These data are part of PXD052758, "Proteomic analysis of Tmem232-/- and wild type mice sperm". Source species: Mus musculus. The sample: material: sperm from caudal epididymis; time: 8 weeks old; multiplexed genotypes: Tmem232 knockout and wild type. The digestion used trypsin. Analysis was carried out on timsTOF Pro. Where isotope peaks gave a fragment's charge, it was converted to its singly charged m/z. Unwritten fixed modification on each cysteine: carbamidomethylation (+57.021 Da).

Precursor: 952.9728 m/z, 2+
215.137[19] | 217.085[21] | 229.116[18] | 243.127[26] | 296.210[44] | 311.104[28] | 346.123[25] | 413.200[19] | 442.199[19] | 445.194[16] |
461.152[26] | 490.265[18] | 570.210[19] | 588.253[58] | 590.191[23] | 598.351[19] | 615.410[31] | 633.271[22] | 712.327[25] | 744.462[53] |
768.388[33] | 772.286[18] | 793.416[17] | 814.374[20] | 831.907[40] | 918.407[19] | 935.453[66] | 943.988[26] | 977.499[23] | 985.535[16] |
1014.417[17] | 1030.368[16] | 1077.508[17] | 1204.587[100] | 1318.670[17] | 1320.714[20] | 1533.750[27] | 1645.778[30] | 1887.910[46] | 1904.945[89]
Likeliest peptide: EIESEIDSEEELINKK
Confidence: very likely
PTMs: none
Precursor error: +2.5 ppm
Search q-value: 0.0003
Source protein: DNA replication licensing factor MCM6 (Mcm6, P97311)
Position in protein: 755-770
Neutral mass: 1903.931 Da
Ions assigned: 1204.587 y(10)+, 588.253 b(5)+, 744.462 y(6)+, 831.907 y(14)++, 615.410 y(5)+, 1645.778 y(14)-NH3+, 1533.750 y(13)+, 461.152 DSEE internal, 346.123 ESE internal, 215.137 a(2)+, 1014.417 b(9)-H2O+, 445.194 SEID internal, 985.535 y(8)-NH3+